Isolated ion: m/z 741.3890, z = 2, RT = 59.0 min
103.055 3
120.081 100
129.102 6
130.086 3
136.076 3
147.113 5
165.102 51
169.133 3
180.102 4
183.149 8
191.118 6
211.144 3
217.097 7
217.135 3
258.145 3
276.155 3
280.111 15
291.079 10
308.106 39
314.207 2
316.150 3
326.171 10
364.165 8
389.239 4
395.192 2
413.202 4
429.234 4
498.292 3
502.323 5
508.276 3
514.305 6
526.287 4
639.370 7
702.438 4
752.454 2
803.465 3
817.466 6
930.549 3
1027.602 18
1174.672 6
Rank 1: FC(cam)FPIDSLLLEK
Match confidence: 99%
Theoretical neutral mass: 1480.7636 Da
Mass error: -0.1 ppm
Intensity explained: 71%
Protein match: Plasmid partition protein A (VSAL_p840_40, B6ET11)
Taxon: Aliivibrio salmonicida
Measured neutral mass: 1480.763 Da
Residues whose order the peaks leave open: F1-C2, S7-L8
What each peak is:
imm(F)	120.081
y1-18	129.102
y1-17	130.086
y1	147.113
internal-PI-28	183.149
internal-PI	211.144
y2-18	258.145
y2	276.155
a2	280.111
b2	308.106
internal-SLL	314.207
internal-IDS	316.150
internal-PID	326.171
y3	389.239
internal-PIDS	413.202
internal-IDSL	429.234
y4	502.323
y9(2+)	514.305
internal-PIDSL	526.287
internal-PIDSLL	639.370
y6	702.438
y7	817.466
y8	930.549
y9	1027.602
y10	1174.672

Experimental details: This sample is of Aliivibrio salmonicida LFI1238 origin. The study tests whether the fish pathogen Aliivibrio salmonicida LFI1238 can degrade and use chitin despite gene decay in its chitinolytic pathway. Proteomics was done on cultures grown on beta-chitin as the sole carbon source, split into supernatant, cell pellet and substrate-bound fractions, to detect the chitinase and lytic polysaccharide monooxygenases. Conditions of this sample: strain: LFI1238; medium: minimal medium with 1% beta-chitin as sole carbon source; time: mid-exponential phase. Proteolysis was carried out with trypsin. Instrument: Q Exactive; fragmentation: HCD.